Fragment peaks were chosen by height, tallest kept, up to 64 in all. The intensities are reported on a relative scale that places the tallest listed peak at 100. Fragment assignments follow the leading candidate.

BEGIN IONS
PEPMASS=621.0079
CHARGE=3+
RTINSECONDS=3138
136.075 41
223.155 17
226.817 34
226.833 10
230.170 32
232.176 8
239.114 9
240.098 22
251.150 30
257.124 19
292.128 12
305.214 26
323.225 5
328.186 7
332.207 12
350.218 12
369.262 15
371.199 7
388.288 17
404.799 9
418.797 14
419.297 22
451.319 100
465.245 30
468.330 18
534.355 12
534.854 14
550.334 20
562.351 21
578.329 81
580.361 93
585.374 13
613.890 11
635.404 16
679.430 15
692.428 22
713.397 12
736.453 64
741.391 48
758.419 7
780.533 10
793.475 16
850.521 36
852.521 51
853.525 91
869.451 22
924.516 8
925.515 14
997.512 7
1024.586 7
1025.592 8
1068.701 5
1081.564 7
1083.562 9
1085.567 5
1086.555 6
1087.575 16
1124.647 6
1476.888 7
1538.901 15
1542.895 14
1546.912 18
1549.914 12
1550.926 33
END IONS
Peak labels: 451.319 is y1 +K(+304.21) | 580.361 is y2 +E | 679.430 is y3 +V | 736.453 is y4 +G | 251.150 is b2 +HL | 350.218 is b3 +V | 465.245 is b4 +D | 578.329 is b5 +L | 741.391 is b6 +Y | 371.199 is b6(2+) | 869.451 is b7 +Q | 997.512 is b8 +Q | 562.351 is y2-H2O | 332.207 is b3-H2O | 223.155 is a2 | 550.334 is a5 | 713.397 is a6 | 257.124 is internal QQ | 292.128 is internal YQ | 328.186 is internal LVD | 136.075 is immonium Y | 305.214 is intact tag
Sequence: HLVDLYQQQGVEK(+304.21)
Certainty: 0.99
Modified residues: a TMTpro tag on K13; Order not shown by the fragments: H1-L2

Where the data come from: Digestion protease: trypsin. The spectra were recorded on Orbitrap Fusion Lumos.